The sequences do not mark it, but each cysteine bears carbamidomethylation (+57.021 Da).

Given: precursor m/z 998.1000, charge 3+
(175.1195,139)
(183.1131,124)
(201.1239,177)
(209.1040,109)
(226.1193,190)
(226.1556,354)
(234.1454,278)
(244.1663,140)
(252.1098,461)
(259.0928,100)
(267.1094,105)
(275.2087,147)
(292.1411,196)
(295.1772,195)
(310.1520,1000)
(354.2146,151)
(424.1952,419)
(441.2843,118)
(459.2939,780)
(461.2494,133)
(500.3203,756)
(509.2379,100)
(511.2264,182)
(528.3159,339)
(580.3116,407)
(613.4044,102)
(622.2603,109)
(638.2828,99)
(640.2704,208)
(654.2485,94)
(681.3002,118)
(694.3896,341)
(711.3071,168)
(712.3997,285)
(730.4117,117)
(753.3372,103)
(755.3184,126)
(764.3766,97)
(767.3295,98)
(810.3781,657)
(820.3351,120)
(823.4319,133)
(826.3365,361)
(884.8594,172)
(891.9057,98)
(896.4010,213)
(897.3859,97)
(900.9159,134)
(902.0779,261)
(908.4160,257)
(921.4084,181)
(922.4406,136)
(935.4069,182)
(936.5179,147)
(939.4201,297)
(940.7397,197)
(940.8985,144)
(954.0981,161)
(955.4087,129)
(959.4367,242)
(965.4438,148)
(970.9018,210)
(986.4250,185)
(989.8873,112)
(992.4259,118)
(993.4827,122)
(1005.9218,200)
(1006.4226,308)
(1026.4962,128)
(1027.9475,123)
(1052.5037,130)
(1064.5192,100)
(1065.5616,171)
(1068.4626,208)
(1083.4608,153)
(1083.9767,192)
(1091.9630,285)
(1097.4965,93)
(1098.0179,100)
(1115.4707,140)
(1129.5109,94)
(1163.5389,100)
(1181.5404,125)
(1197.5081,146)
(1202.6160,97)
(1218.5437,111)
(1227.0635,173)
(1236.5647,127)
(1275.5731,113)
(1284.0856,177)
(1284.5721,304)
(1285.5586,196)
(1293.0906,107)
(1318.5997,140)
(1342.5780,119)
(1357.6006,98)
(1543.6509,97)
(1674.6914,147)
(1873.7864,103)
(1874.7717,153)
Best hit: TAHNSEADLEESFNEHELEPSS(ph)PKSK - 95%
Modified residues: phosphorylation on S22
Calculated monoisotopic mass: 2991.2771 Da
Precursor error: +0.4 ppm
Bond coverage: 16 of 25
Observed mass: 2991.278 Da
Peak annotations: b3 310.1520 | y4 459.2939 | y7 810.3781 | int. HN 252.1098 | b4 424.1952 | b8 826.3365 | int. PK 226.1556 | y5-H3PO4 528.3159 | b9 939.4201 | b19(2+) 1091.9630 | y7-H3PO4 712.3997 | y2 234.1454 | b17(2+) 970.9018 | b10 1068.4626 | b6 640.2704 | y24(3+) 940.7397 | b3-H2O 292.1411 | y18(2+) 1083.9767 | b5 511.2264 | b9-H2O 921.4084 | b7 711.3071 | b19-NH3(2+) 1083.4608 | p-H3PO4(3+) 965.4438 | b15 1674.6914 | b11 1197.5081 | y11 1318.5997 | y9 1052.5037 | y10 1181.5404 | p-NH3(3+) 992.4259 | y4-H2O 441.2843 | int. AH 209.1040 | b6-H2O 622.2603 | y23-H3PO4(2+) 1293.0906 | int. EH 267.1094 | int. EE 259.0928 | y10-H2O 1163.5389 | int. EHEL 509.2379

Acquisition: Species in the dataset: Saccharomyces cerevisiae and Homo sapiens. Recorded for this sample: extract: phosphopeptides (Fe(III)-IMAC enrichment). MS/MS acquired on Orbitrap Fusion Lumos.